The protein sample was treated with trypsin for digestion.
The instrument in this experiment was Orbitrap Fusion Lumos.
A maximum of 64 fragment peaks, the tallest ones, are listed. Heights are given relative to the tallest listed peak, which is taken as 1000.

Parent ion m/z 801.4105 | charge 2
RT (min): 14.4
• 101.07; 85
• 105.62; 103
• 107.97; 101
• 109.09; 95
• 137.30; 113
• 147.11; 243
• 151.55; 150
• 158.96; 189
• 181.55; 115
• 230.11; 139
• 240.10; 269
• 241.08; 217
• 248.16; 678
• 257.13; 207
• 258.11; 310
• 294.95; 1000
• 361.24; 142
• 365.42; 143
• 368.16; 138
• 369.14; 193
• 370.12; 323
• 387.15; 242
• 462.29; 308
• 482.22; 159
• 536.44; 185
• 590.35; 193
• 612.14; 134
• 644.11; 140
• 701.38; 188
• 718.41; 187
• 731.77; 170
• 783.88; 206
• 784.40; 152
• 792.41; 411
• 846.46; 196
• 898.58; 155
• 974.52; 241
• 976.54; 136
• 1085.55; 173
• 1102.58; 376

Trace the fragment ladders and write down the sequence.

The precursor has m/z 801.4105 and charge 2+, which gives a neutral mass of 1600.806 Da.

Take water plus a proton (19.018) as the start and read the y series from the C-terminus:
y1 147.11: +128.09 = K
y2 248.16: +101.05 = T
y3 361.24: +113.08 = L/I
y4 462.29: +101.05 = T
y5 590.35: +128.06 = Q
y6 718.41: +128.06 = Q
y7 846.46: +128.05 = Q
y8 974.52: +128.06 = Q
y9 1102.58: +128.06 = Q
From the last y ion up to MH+: 499.23 = residues not identified by this step

b ladder (N-terminus first), start = proton (1.007):
b2 258.11: +257.10 = possibly A + W, or C(+57.02) + P, or E + Q
b3 387.15: +129.04 = E

Given the precursor mass, the b ion at 387.15 and the y ion at 1102.58 break bonds that are 113.09 apart: L/I

Result: [257.10 Da]ELQQQQQTLTK, incomplete where a mass is shown. Read L as L or I.

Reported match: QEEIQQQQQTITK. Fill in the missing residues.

257.10 = QE (calculated 257.101)
The whole peptide comes to 1600.806 Da, against 1600.806 measured.

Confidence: 99%
Assigned peaks:
  248.16 y2
  792.41 p-H2O^2
  1102.58 y9
  370.12 b3-NH3
  258.11 b2
  462.29 y4
  240.10 b2-H2O
  147.11 y1
  387.15 b3
  974.52 y8
  241.08 b2-NH3
  257.13 internal QQ
  846.46 y7
  590.35 y5
  369.14 b3-H2O
  701.38 y6-NH3
  718.41 y6
  1085.55 y9-NH3
  482.22 b4-H2O
  361.24 y3
  230.11 a2
  101.07 a1